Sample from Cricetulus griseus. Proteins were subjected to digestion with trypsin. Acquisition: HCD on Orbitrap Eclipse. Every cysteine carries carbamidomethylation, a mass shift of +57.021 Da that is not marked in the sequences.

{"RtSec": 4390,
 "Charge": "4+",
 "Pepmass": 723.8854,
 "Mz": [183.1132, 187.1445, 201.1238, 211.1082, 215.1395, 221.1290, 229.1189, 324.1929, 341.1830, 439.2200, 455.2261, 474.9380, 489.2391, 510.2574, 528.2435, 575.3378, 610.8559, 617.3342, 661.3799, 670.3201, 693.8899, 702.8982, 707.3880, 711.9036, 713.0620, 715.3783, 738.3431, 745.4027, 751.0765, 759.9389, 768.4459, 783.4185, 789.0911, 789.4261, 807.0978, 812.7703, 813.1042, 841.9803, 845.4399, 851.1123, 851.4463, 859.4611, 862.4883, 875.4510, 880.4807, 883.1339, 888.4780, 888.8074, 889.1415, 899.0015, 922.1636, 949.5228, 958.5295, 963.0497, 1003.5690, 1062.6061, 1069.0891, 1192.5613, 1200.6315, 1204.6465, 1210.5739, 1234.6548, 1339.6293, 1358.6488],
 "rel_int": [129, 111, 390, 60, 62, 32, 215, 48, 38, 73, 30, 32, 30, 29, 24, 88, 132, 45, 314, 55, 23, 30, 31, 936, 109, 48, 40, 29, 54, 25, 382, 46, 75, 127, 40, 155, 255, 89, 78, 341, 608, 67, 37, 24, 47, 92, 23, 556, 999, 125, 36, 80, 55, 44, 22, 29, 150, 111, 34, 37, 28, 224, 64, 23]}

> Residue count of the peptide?
Residue count: 26.

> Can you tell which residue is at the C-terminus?
R, that is, arginine.

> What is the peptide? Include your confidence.
EVLDANNPDKNFLTTAIRPHGIFGPR
Reliability: confident

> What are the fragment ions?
[(880.4807, "y8"), (575.3378, "y10++"), (610.8559, "y11++"), (661.3799, "y12++"), (711.9036, "y13++"), (474.9380, "y13+++"), (768.4459, "y14++"), (841.9803, "y15++"), (899.0015, "y16++"), (963.0497, "y17++"), (1069.0891, "y19++"), (713.0620, "y19+++"), (751.0765, "y20+++"), (789.0911, "y21+++"), (812.7703, "y22+++"), (851.1123, "y23+++"), (888.8074, "y24+++"), (229.1189, "b2"), (1210.5739, "b11"), (702.8982, "y13-H2O++"), (759.9389, "y14-NH3++"), (211.1082, "b2-H2O"), (324.1929, "b3-H2O"), (439.2200, "b4-H2O"), (510.2574, "b5-H2O"), (738.3431, "b7-H2O"), (1192.5613, "b11-H2O"), (1339.6293, "b12-H2O"), (670.3201, "b12-H2O++"), (1200.6315, "b22-NH3++"), (201.1238, "a2"), (187.1445, "int(LT-CO)"), (215.1395, "int(LT)"), (341.1830, "int(PDK)"), (455.2261, "int(NPDK)"), (715.3783, "int(PDKNFL)"), (789.4261, "y21+++ isotope"), (813.1042, "y22+++ isotope"), (851.4463, "y23+++ isotope"), (889.1415, "y24+++ isotope")]

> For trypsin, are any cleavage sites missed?
It contains 1, located after K10.

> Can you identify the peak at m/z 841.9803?
For m/z 841.9803, the assignment is y15++: the last 15 residues (FLTTAIRPHGIFGPR), charge 2+.

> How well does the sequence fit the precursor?
Using the theoretical m/z of 723.8833, one obtains an error of +2.9 ppm.

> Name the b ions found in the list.
b2 and b11.